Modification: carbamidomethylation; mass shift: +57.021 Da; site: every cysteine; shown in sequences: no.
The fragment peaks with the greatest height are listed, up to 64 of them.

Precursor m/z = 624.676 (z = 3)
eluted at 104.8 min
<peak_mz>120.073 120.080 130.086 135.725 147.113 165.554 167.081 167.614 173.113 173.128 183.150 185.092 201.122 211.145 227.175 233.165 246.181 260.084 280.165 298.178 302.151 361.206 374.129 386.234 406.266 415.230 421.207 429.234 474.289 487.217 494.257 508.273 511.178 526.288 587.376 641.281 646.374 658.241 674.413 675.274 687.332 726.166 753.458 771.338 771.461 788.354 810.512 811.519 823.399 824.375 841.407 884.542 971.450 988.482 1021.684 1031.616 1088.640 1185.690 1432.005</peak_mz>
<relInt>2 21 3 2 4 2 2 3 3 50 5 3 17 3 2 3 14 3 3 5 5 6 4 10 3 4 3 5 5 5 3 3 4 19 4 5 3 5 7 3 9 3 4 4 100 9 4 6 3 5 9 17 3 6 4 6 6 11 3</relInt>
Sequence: SIISGDNPGFIPSILDVK
Posterior probability: 0.99
Competing matches: -
Mods: none
Theoretical neutral mass: 1871.0040 Da
Backbone bonds with an ion: 12 of 17
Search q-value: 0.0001
From protein: Cysteine synthase (KIW84_032860, A0A9D5B2F3)
Protein positions: 279-296
Residues the ladder does not order: S1-I2, I3-N7
Annotated peaks: 120.080 -> immonium F; 130.086 -> y1-NH3+; 147.113 -> y1+; 167.081 -> int(PS-H2O); 173.128 -> a2+; 183.150 -> int(IP-CO); 185.092 -> int(PS); 201.122 -> b2+; 211.145 -> int(IP); 227.175 -> int(II); 246.181 -> y2+; 280.165 -> int(IPS-H2O); 298.178 -> int(IPS); 302.151 -> int(PGF); 361.206 -> y3+; 374.129 -> int(SGDN); 386.234 -> y7++; 429.234 -> int(SILD); 474.289 -> y4+; 526.288 -> int(PSILD); 587.376 -> y5+; 674.413 -> y6+; 687.332 -> b7+; 753.458 -> y7-H2O+; 771.461 -> y7+; 823.399 -> b9-H2O+; 824.375 -> b9-NH3+; 841.407 -> b9+; 884.542 -> y8+; 971.450 -> b10-NH3+; 988.482 -> b10+; 1031.616 -> y9+; 1088.640 -> y10+; 1185.690 -> y11+

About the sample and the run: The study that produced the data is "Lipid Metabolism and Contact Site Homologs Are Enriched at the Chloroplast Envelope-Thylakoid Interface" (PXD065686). Organism(s): Lathyrus oleraceus. Conditions of this sample: material: chloroplast membrane fraction; extract: sucrose gradient membrane fraction, in-gel tryptic digest. Proteins were subjected to digestion with trypsin. The instrument used was Orbitrap Eclipse.